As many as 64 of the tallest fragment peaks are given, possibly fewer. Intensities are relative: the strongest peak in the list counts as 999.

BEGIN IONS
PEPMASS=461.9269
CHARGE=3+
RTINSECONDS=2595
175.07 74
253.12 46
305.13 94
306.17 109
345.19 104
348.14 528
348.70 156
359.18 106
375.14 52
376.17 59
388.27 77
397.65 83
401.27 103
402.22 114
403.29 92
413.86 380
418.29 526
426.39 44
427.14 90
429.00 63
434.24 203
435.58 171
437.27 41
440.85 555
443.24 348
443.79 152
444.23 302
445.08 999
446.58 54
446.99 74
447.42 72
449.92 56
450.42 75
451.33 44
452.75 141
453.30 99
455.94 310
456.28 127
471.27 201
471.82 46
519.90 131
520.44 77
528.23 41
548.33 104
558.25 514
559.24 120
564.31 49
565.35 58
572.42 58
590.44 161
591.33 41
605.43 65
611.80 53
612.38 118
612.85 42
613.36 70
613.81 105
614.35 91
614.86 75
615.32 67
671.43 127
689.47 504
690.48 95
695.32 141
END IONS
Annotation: [(175.07, "y1+ +R"), (443.24, "y5+"), (558.25, "y6+ +D"), (695.32, "y7+ +H"), (348.14, "y7++"), (397.65, "y8++ +V"), (376.17, "b1+ +(tmtpro)-A"), (590.44, "b3+ +LT"), (689.47, "b4+ +V"), (413.86, "b5++ +H"), (605.43, "b10++"), (572.42, "b3-H2O+"), (671.43, "b4-H2O+"), (471.27, "b6++ or b2-H2O+"), (455.94, "parent-H2O+++"), (559.24, "y6+ M+1"), (591.33, "b3+ M+1"), (690.48, "b4+ M+1")]
Leading candidate: (tmtpro)-ALTVHDGGPGR
Est. probability: 0.99
Modifications: a TMTpro tag on the N-terminus | Precursor mass error: -0.2 ppm | Explained intensity: 39% | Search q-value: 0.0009 | Source protein: Bifunctional protein: zinc-containing alcohol dehydrogenase, quinone oxidoreductase (NADPH:quinone reductase), Similar to arginate lyase (KY5_7318, A0A291QLE4) | Residues: 134-144 | Precursor neutral mass: 1382.759 Da

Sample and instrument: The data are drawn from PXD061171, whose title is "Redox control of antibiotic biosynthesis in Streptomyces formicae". Sample from Streptomyces formicae. Experimental condition: material: whole-cell biomass; medium: SFM agar; time: 5 days growth. Digestion protease: trypsin. How were the spectra acquired? On Orbitrap Eclipse, using CID. Fragments were measured at unit resolution, so match them within 0.5 m/z.